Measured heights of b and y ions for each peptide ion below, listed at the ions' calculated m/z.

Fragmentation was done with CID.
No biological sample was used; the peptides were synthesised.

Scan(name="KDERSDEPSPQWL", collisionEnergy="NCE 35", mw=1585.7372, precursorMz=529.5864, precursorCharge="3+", ions={
    187.090: (1, "b3++"),
    244.129: (1, "b2"),
    265.140: (1, "b4++"),
    308.656: (1, "b5++"),
    318.181: (17, "y2"),
    366.170: (1, "b6++"),
    373.172: (1, "b3"),
    430.691: (1, "b7++"),
    446.240: (1, "y3"),
    479.217: (1, "b8++"),
    522.733: (3, "b9++"),
    529.273: (1, "b4"),
    543.293: (3, "y4"),
    571.260: (1, "b10++"),
    616.305: (1, "b5"),
    630.325: (1, "y5"),
    635.289: (77, "b11++"),
    672.315: (1, "y11++"),
    727.377: (4, "y6"),
    728.329: (100, "b12++"),
    731.332: (1, "b6"),
    856.420: (1, "y7"),
    860.374: (1, "b7"),
    957.427: (1, "b8"),
    1044.459: (1, "b9"),
    1058.479: (1, "y9"),
    1141.512: (1, "b10"),
    1269.571: (1, "b11")
})

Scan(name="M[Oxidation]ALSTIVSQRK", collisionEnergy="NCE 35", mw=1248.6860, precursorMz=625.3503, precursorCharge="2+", ions={
    219.080: (13, "b2"),
    303.214: (5, "y2"),
    309.190: (1, "y5++"),
    332.164: (29, "b3"),
    365.732: (1, "y6++"),
    416.256: (3, "y7++"),
    419.196: (5, "b4"),
    431.272: (9, "y3"),
    459.772: (14, "y8++"),
    518.305: (53, "y4"),
    520.244: (6, "b5"),
    551.833: (8, "y10++"),
    552.298: (10, "b10++"),
    617.373: (100, "y5"),
    633.328: (3, "b6"),
    730.457: (30, "y6"),
    732.396: (5, "b7"),
    819.428: (1, "b8"),
    831.505: (34, "y7"),
    918.537: (67, "y8"),
    947.487: (1, "b9"),
    1031.621: (15, "y9"),
    1102.658: (4, "y10"),
    1103.588: (8, "b10")
})

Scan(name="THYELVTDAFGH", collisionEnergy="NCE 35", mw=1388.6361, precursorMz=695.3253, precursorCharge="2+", ions={
    213.098: (5, "y2"),
    239.114: (37, "b2"),
    324.143: (1, "y6++"),
    360.167: (7, "y3"),
    372.190: (1, "b6++"),
    402.177: (30, "b3"),
    430.219: (1, "y8++"),
    431.204: (16, "y4"),
    480.227: (1, "b8++"),
    531.220: (18, "b4"),
    546.231: (15, "y5"),
    576.272: (1, "y10++"),
    589.280: (1, "b10++"),
    617.791: (1, "b11++"),
    644.304: (38, "b5"),
    644.801: (38, "y11++"),
    647.278: (42, "y6"),
    743.372: (32, "b6"),
    746.347: (35, "y7"),
    844.420: (8, "b7"),
    859.431: (24, "y8"),
    959.447: (11, "b8"),
    988.473: (34, "y9"),
    1030.484: (9, "b9"),
    1151.537: (100, "y10"),
    1177.552: (10, "b10"),
    1234.574: (13, "b11")
})

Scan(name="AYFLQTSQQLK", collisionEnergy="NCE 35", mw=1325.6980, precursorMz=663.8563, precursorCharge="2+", ions={
    235.108: (12, "b2"),
    260.197: (11, "y2"),
    302.177: (1, "y5++"),
    382.176: (52, "b3"),
    388.255: (17, "y3"),
    416.730: (3, "y7++"),
    473.272: (4, "y8++"),
    495.260: (35, "b4"),
    516.314: (59, "y4"),
    546.806: (77, "y9++"),
    603.346: (56, "y5"),
    623.319: (44, "b5"),
    628.338: (10, "y10++"),
    704.394: (100, "y6"),
    724.366: (23, "b6"),
    811.398: (15, "b7"),
    832.452: (79, "y7"),
    939.457: (16, "b8"),
    945.536: (52, "y8"),
    1067.516: (18, "b9"),
    1092.605: (26, "y9"),
    1180.600: (39, "b10"),
    1255.668: (1, "y10")
})